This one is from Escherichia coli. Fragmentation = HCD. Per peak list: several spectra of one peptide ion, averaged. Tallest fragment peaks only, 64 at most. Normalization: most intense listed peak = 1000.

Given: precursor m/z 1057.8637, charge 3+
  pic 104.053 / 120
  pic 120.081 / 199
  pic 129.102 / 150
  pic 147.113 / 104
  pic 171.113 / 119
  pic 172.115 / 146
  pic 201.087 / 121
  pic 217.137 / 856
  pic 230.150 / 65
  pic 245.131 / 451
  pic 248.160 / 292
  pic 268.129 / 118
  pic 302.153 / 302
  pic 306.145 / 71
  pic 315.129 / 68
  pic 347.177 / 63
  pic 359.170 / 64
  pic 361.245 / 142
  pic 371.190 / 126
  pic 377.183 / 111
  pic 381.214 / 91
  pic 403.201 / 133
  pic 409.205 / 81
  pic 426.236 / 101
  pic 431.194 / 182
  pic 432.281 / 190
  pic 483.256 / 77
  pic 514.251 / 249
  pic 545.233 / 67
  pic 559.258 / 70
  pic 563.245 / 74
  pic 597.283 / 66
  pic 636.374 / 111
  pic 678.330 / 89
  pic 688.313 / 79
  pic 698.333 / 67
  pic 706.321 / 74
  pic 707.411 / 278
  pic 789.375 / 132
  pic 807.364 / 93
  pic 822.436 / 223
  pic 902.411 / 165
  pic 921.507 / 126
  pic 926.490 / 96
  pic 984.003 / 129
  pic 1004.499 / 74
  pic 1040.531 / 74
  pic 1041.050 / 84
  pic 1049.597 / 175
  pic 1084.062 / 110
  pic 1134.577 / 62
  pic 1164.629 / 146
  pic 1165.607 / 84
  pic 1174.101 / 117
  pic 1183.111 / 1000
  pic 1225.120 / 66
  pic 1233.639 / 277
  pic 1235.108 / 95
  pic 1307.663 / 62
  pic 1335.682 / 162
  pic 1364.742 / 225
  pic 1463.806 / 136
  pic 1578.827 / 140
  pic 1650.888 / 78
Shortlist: {"MLGEAGFTPTSIDTTADVSLDKVDAGFAITK": 0.99}
PTMs: none; Monoisotopic mass: 3170.5693 Da; Intensity explained: 83%; Bond coverage: 25 of 30; From protein: Peroxiredoxin OsmC (osmC, P0C0L2); Taxon: Escherichia coli
Fragment ions: 104.053: immonium M, 120.081: immonium F, 129.102: y1-H2O+, 147.113: y1+, 171.113: int LG, 201.087: int EA, 217.137: a2+, 230.150: y2-H2O+, 245.131: b2+, 248.160: y2+, 302.153: b3+, 306.145: int GFT, 315.129: int GEAG, 347.177: int AGFA, 361.245: y3+, 371.190: int LGEA, 377.183: int AGFT, 403.201: a4+, 431.194: b4+, 432.281: y4+, 514.251: int PTSID, 559.258: b6+, 636.374: y6+, 678.330: a7+, 688.313: b7-H2O+, 706.321: b7+, 707.411: y7+, 807.364: b8+, 822.436: y8+, 921.507: y9+, 926.490: y18++, 984.003: y19++, 1040.531: y20++, 1041.050: y20++ iso1, 1049.597: y10+, 1084.062: y21++, 1134.577: y22++, 1164.629: y11+, 1174.101: y23-H2O++, 1183.111: y23++, 1225.120: y24-NH3++, 1233.639: y24++, 1335.682: y26++, 1364.742: y13+, 1463.806: y14+, 1578.827: y15+